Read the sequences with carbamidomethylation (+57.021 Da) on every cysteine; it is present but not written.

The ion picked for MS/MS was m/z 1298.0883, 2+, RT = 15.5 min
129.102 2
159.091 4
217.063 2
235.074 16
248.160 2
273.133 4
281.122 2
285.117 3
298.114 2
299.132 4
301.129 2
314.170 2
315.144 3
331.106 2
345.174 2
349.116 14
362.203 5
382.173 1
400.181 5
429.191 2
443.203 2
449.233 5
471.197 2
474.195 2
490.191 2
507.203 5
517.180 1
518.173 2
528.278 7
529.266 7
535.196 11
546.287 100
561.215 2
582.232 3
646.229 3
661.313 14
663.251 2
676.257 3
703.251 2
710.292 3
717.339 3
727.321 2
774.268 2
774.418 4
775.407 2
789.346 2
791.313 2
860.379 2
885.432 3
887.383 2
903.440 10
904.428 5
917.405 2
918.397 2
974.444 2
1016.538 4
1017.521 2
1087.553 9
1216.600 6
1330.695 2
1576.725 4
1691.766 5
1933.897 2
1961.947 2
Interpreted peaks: 129.102: y1-H2O, 159.091: immonium W, 217.063: b2-H2O, 235.074: b2, 248.160: y2, 273.133: int(NW-CO), 281.122: int(PSN-H2O), 285.117: b3-CH4SO, 299.132: int(PSN), 301.129: int(NW), 314.170: int(LEA), 315.144: int(WQ), 331.106: b3-H2O, 345.174: y3-NH3, 349.116: b3, 362.203: y3, 400.181: int(PSNT), 443.203: int(WQGA), 449.233: y4, 471.197: b4-CH4SO, 507.203: a4, 517.180: b4-H2O, 518.173: b4-NH3, 528.278: y5-H2O, 529.266: y5-NH3, 535.196: b4, 546.287: y5, 646.229: b5-NH3, 661.313: y6, 663.251: b5, 703.251: b6-NH3, 791.313: b7, 885.432: y8-H2O, 903.440: y8, 1087.553: y10, 1216.600: y11, 1691.766: y15
Ranked matches: {"M[Oxidation]SNWQGAIDSCLEALELDPSNTK": "high"}
Modified residues: oxidation on M1 | Chemical formula: C108H171N29O41S2 | Calculated mass: 2594.1629 Da | Error: -0.3 ppm

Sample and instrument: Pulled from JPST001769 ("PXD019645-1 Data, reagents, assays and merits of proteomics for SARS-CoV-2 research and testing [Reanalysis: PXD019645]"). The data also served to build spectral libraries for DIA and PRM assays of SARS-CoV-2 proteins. Protease for the digest: trypsin. The measurements were made on Orbitrap Fusion Lumos.